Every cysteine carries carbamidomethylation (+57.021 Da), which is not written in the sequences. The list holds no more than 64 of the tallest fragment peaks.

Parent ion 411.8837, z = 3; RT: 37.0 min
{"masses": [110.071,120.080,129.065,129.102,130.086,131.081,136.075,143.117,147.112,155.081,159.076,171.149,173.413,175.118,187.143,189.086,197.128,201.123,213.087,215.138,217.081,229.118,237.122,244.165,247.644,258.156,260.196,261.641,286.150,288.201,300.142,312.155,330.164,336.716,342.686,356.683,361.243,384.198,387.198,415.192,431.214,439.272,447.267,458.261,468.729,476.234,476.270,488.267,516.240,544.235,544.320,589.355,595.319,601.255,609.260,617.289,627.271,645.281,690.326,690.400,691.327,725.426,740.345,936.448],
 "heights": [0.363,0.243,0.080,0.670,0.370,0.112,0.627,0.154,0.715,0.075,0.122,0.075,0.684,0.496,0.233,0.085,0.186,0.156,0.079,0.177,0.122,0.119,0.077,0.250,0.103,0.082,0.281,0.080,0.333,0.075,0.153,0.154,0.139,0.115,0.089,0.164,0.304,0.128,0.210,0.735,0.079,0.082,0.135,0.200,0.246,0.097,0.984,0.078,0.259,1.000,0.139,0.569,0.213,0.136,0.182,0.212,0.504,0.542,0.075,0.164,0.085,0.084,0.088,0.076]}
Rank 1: REEETLDTIK
Match probability: 0.99
PTMs: none
Share of listed intensity explained: 61%
Cleavages seen: 8 of 9
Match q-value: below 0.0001
Measured neutral mass: 1232.629 Da
Annotated peaks:
| m/z | ion |
|---|---|
| 129.102 | y1-H2O |
| 130.086 | y1-NH3 |
| 147.112 | y1 |
| 187.143 | TL-CO internal |
| 189.086 | DT-CO internal |
| 197.128 | TL-H2O internal |
| 201.123 | LD-CO internal |
| 215.138 | TL internal |
| 217.081 | DT internal |
| 229.118 | LD internal |
| 258.156 | a2 |
| 260.196 | y2 |
| 286.150 | b2 |
| 312.155 | TLD-H2O internal |
| 330.164 | TLD internal |
| 361.243 | y3 |
| 387.198 | a3 |
| 415.192 | b3 |
| 431.214 | TLDT internal |
| 458.261 | y4-H2O |
| 476.270 | y4 |
| 516.240 | a4 |
| 544.235 | b4 |
| 589.355 | y5 |
| 617.289 | a5 |
| 627.271 | b5-H2O |
| 645.281 | b5 |
| 690.400 | y6 |

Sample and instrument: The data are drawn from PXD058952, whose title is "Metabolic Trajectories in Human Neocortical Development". Organism of origin: Homo sapiens. The study maps metabolic rewiring during human neocortical development, following neocortex-derived neuroepithelial stem cells as they differentiate into neurons over four months with quantitative proteomics. Findings were checked in cerebro-cortical organoids and in a microdissected human neocortical specimen. Protein digestion was performed with trypsin. MS/MS on Orbitrap Fusion, fragmentation by HCD.